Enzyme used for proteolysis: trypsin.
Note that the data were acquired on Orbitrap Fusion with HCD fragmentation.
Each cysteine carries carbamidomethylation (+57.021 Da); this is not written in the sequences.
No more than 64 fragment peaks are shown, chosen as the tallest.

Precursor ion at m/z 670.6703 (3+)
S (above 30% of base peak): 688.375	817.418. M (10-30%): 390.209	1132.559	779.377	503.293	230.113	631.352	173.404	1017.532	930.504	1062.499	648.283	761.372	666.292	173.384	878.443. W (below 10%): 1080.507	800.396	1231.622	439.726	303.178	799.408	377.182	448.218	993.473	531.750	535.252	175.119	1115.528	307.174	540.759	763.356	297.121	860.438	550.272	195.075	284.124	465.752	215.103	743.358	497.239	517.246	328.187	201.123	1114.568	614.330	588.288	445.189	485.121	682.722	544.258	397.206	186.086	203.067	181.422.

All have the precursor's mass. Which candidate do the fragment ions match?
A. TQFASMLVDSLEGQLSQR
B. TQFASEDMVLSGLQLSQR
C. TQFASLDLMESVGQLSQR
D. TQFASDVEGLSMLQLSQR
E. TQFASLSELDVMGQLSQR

A, sequence TQFASMLVDSLEGQLSQR.

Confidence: very high, 99%
Labelled peaks: 688.375 [y6], 817.418 [y7], 390.209 [y3], 1132.559 [y10], 779.377 [b7], 503.293 [y4], 230.113 [b2], 631.352 [y5], 1017.532 [y9], 930.504 [y8], 1062.499 [b10-H2O], 648.283 [b6-H2O], 761.372 [b7-H2O], 666.292 [b6], 878.443 [b8], 1080.507 [b10], 800.396 [y7-NH3], 1231.622 [y11], 303.178 [y2], 799.408 [y7-H2O], 377.182 [b3], 448.218 [b4], 993.473 [b9], 535.252 [b5], 175.119 [y1], 1115.528 [y10-NH3], 307.174 [y5-H2O 2+], 860.438 [b8-H2O], 465.752 [y8 2+], 215.103 [internal-VD], 517.246 [b5-H2O], 328.187 [internal-LVD], 201.123 [internal-SL], 614.330 [y5-NH3], 186.086 [internal-GQ], 203.067 [internal-DS]